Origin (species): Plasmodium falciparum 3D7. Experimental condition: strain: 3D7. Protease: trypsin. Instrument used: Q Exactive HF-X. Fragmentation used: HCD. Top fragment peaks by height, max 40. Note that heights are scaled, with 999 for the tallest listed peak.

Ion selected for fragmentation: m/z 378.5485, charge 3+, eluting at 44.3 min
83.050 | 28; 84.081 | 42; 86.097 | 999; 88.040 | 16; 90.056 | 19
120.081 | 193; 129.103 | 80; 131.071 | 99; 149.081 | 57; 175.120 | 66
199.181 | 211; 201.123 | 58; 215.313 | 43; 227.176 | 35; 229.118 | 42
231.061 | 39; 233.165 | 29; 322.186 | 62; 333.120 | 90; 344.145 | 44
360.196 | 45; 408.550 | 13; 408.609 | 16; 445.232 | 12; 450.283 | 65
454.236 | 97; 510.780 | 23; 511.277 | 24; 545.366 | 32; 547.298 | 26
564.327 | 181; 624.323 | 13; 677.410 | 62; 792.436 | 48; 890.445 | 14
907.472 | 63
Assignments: 175.120: y1 +R | 322.186: y2 +F | 450.283: y3 +K | 564.327: y4 +N | 677.410: y5 +I | 792.436: y6 +D | 907.472: y7 +D | 454.236: y7 2+ | 510.780: y8 2+ +I | 227.176: b2 +LI | 547.298: y4-NH3 | 890.445: y7-NH3 | 445.232: y7-H2O 2+ | 199.181: a2 | 201.123: int ID-CO | 229.118: int ID | 231.061: int DD | 344.145: int IDD | 84.081: immonium K-NH3 | 86.097: immonium L/I | 88.040: immonium D | 120.081: immonium F
Hits:
#1 LIDDINKFR - 99%
Calculated mass: 1132.6241 Da; Mass error: -0.3 ppm; Cleavages seen: 8 of 8; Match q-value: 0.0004; Organism: Plasmodium falciparum; Order not shown by the fragments: none